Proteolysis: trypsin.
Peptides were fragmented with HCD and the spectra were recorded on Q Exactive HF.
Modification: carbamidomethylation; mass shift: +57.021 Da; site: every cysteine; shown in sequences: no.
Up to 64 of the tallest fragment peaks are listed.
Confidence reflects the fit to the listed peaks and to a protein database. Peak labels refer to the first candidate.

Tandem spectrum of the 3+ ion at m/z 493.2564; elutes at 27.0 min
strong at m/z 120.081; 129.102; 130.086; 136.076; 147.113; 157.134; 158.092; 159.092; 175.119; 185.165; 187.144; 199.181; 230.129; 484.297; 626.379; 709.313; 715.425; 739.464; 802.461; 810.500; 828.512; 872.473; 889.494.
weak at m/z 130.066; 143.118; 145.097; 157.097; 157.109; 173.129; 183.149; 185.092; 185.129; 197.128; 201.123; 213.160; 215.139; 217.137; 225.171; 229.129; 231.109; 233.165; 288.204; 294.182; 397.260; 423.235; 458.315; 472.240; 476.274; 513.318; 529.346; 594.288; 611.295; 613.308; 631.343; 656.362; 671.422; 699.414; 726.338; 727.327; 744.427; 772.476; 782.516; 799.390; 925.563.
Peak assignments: 147.113 [y1], 294.182 [y2], 594.288 [y5], 709.313 [y6], 185.129 [b2], 656.362 [b6], 129.102 [y1-18], 130.086 [y1-17], 157.134 [a2], 120.081 [imm. F]
What it could be: {"AIKDIDIDDNAFK": "99%"}
Modifications: none; Theoretical neutral mass: 1476.7460 Da; Matched intensity: 24%; Bonds covered: 6 of 12; Precursor neutral mass: 1476.747 Da; Residues whose order the peaks leave open: A1-I2, K3-D6, D9-A11